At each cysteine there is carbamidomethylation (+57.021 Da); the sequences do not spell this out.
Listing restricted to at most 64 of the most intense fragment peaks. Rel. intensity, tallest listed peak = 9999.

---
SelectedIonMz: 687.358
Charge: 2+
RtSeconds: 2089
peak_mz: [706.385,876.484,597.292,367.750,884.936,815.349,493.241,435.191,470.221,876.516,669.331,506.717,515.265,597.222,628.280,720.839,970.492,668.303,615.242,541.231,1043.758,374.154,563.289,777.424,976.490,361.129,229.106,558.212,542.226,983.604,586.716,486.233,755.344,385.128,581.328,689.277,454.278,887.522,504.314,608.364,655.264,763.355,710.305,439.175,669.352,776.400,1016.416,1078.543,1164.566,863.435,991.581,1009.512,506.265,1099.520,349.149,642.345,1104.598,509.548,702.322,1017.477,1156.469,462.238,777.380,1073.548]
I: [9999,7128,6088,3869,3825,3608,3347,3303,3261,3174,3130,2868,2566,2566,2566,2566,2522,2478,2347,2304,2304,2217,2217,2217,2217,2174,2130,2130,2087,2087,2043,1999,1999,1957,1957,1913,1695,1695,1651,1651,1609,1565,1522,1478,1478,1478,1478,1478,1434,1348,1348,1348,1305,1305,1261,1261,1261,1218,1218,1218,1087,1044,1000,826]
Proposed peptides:
- DPGDIVAPTYLGR: 98%
Mods: none
Chemical formula: C61H96N16O20
Monoisotopic mass: 1372.6987 Da
Intensity explained: 21%
Backbone bonds with an ion: 6 of 12
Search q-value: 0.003
Protein match: Molybdopterin-guanine dinucleotide biosynthesis protein A (CCNA_00019, A0A0H3C2J2)
What each peak is: y6 at 706.385, y7 at 777.424, y8 at 876.484, y10 at 1104.598, y11++ at 581.328, b4 at 385.128, b6 at 597.292

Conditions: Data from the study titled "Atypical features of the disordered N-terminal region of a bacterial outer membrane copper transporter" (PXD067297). The sample material stems from Caulobacter vibrioides NA1000. Recorded for this sample: strain: NA1000; medium: PYE. The peptides come from proteins digested with trypsin. Tandem mass spectra were obtained on timsTOF Pro.